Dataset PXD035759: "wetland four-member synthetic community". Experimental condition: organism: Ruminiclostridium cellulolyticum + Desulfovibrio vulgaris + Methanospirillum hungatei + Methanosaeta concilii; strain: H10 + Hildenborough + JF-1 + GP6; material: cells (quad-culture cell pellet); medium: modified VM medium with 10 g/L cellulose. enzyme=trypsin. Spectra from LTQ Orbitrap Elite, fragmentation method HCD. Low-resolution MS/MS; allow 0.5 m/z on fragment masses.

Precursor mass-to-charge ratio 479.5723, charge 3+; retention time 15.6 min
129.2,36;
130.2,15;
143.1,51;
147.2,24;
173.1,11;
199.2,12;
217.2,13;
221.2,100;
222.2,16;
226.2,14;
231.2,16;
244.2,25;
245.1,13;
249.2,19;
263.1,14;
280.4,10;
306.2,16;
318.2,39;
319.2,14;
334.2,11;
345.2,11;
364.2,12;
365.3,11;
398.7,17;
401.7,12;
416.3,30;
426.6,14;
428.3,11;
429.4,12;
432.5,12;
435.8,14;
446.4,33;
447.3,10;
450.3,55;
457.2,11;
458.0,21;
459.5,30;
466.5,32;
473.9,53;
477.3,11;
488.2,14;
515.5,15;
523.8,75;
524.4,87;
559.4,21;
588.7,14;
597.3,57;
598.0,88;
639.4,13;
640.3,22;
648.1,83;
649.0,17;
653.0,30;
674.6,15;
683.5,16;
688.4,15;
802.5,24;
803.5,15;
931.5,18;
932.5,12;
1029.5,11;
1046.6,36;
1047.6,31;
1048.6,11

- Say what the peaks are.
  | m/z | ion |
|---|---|
| 147.2 | y1 |
| 318.2 | y3 |
| 446.4 | y4 |
| 559.4 | y5 |
| 280.4 | y5^2 |
| 688.4 | y6 |
| 802.5 | y7 |
| 401.7 | y7^2 |
| 931.5 | y8 |
| 466.5 | y8^2 |
| 1046.6 | y9 |
| 523.8 | y9^2 |
| 597.3 | y10^2 |
| 648.1 | y11^2 |
| 432.5 | y11^3 |
| 683.5 | y12^2 |
| 143.1 | b2 |
| 244.2 | b3 |
| 129.2 | y1-H2O |
| 428.3 | y4-H2O |
| 1029.5 | y9-NH3 |
| 226.2 | b3-H2O |
| 488.2 | b5-H2O |
| 473.9 | precursor-H2O^3 |
| 447.3 | y4 13C |
| 803.5 | y7 13C |
| 932.5 | y8 13C |

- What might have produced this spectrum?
  AATFDENEIKGNK
Chance of being right: 99%

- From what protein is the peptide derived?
  Nucleic acid binding OB-fold tRNA/helicase-type (Ccel_3023, B8I8Y3, Ruminiclostridium cellulolyticum), residues 70 to 82.

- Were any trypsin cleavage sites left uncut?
  Yes, 1: after K10.